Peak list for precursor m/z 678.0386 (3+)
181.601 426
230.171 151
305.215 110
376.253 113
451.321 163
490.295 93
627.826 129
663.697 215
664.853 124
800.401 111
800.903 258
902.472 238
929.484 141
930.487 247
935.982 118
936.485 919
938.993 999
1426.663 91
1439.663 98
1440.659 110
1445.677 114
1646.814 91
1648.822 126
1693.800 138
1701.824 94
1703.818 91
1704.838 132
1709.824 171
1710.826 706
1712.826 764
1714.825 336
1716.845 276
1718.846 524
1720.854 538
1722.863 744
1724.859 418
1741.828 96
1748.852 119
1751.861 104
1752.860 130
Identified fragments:
y1 +K[TMTpro] 451.321
y5 929.484
b1 +[TMTpro]-A 376.253
b2 +N 490.295
intact tag 305.215
Peptide candidates:
- [TMTpro]-ANSWQLVETPEK[TMTpro] with a sodium ion in place of a proton (+21.982 Da); the site is not settled	outside chance, 35%
Neutral mass: 2031.094 Da

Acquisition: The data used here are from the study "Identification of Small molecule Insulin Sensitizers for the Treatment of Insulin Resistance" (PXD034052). Sample: Mus musculus. Reduction, alkylation, SP3 cleanup, trypsin/Lys-C digestion, TMTpro-16plex labelling, pooling, basic pH reverse-phase fractionation (24 fractions, 12 analysed), stage-tip desalting, LC-MS/MS on Orbitrap Eclipse. Recorded for this sample: multiplex: pooled TMTpro-16plex channels of mixed experimental conditions. Cleaved with trypsin. MS instrument: Orbitrap Eclipse | fragmentation: HCD.